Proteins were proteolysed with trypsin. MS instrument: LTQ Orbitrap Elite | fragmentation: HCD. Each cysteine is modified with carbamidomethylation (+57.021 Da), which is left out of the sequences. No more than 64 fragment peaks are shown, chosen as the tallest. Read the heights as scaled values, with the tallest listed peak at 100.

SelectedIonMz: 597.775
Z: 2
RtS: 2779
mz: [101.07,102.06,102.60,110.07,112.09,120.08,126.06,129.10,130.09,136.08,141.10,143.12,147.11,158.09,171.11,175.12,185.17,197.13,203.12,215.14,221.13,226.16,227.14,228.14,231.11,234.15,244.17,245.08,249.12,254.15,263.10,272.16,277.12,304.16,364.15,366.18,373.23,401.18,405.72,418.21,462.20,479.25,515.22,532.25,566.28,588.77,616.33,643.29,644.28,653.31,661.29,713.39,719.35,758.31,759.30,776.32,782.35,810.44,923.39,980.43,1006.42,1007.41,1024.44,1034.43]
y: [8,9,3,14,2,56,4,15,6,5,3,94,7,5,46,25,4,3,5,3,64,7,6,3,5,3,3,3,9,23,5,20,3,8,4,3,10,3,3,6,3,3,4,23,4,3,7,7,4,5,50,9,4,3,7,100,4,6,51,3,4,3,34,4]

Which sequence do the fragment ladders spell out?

Precursor neutral mass is 1193.535 Da (m/z 597.775, charge state 2+).

y ladder as read from the C-terminus, with water plus a proton (19.018) as the base:
y1 175.12: +156.10 = R
y2 304.16: +129.04 = E
y3 418.21: +114.05 = N
y4 532.25: +114.04 = N
y5 661.29: +129.04 = E
y6 776.32: +115.03 = D
y7 923.39: +147.07 = F
y8 1024.44: +101.05 = T
Last y ion to MH+: 170.10 = a gap that may be A + V, or G + L/I (this step gives no order)

With a proton (1.007) as the starting point, the b ladder from the N-terminus reads:
b2 171.11: +170.10 = a gap that may be A + V, or G + L/I (this step gives no order)
b3 272.16: +101.05 = T

Reading, N- to C-terminus: [170.10]TFDENNER (unresolved stretches are given as masses).

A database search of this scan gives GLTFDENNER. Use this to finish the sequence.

The gap of 170.10 is GL, calculated 170.106.
Peptide mass: 1193.531 Da (calculated).

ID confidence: almost certain, 99%
Peak assignments:
immonium E	102.06
immonium R-NH3	112.09
immonium F	120.08
a2	143.12
y1-NH3	158.09
b2	171.11
y1	175.12
int LT-H2O	197.13
int LT	215.14
int TF-CO	221.13
int TF-H2O	231.11
a3	244.17
int DE	245.08
int TF	249.12
b3-H2O	254.15
int FD	263.10
b3	272.16
y2	304.16
int TFD	364.15
y3-NH3	401.18
y3	418.21
y7 2+	462.20
y4-NH3	515.22
y4	532.25
precursor-H2O 2+	588.77
y5-H2O	643.29
y5	661.29
y6-H2O	758.31
y6-NH3	759.30
y6	776.32
y7	923.39
y8-H2O	1006.42
y8-NH3	1007.41
y8	1024.44